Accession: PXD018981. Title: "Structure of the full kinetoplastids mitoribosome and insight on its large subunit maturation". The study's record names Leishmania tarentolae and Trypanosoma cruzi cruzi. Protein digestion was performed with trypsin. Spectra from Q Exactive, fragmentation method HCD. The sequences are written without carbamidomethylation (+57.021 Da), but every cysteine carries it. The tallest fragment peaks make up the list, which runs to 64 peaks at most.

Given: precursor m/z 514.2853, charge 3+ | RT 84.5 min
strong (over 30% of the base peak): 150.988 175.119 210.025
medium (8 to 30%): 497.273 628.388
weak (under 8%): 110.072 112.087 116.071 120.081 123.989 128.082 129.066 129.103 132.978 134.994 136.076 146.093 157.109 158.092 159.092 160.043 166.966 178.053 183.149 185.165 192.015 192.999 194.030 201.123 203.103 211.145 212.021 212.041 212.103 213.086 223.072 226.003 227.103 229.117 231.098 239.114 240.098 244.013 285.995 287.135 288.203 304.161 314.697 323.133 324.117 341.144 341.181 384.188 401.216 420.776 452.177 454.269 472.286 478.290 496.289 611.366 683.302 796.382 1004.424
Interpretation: QQTEVDLVPSLRR
Posterior probability: 0.90
Mods: none | Theoretical neutral mass: 1539.8369 Da | Error: -1.8 ppm | Cleavages seen: 4 of 12 | Source protein: Uncharacterized protein (LtaPh_0304900, A0A640KCT2) | Location: 389-401 | Neutral mass: 1539.834 Da
Ion assignments: 175.12: y1, 628.39: y5, 240.10: b2-NH3, 683.30: b6-H2O, 611.37: y5-NH3, 796.38: b7-H2O, 239.11: b2-H2O, 157.11: y1-H2O, 112.09: imm. R-NH3, 478.29: y8++, 341.14: b3-NH3, 314.70: y5++, 158.09: y1-NH3, 420.78: y7++